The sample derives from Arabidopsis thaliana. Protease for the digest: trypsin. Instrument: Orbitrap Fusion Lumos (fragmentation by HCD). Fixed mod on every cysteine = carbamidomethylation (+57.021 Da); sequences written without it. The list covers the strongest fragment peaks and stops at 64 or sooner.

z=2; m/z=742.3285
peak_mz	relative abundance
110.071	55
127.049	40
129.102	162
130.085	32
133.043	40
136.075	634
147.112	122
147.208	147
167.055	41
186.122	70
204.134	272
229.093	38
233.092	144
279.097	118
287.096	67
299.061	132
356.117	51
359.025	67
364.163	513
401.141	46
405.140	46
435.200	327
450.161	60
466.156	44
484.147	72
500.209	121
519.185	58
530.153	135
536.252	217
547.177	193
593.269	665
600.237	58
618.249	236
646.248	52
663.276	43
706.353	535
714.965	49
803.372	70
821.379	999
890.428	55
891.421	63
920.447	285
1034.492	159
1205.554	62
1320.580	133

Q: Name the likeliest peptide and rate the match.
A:
  YN(deam)GNNVDLGTACGK (0.99)

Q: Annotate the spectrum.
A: 129.102 -> y1-H2O, 130.085 -> y1-NH3, 133.043 -> imm. C(cam), 136.075 -> imm. Y, 147.112 -> y1, 186.122 -> y2-H2O, 204.134 -> y2, 229.093 -> internal NN, 279.097 -> b2, 287.096 -> internal N(deam)GN, 364.163 -> y3, 401.141 -> internal N(deam)GNN, 435.200 -> y4, 450.161 -> b4, 536.252 -> y5, 547.177 -> b5-NH3, 593.269 -> y6, 646.248 -> b6-NH3, 663.276 -> b6, 706.353 -> y7, 803.372 -> y8-H2O, 821.379 -> y8, 920.447 -> y9, 1034.492 -> y10, 1205.554 -> y12, 1320.580 -> y13

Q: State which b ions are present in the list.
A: b2, b4 and b6.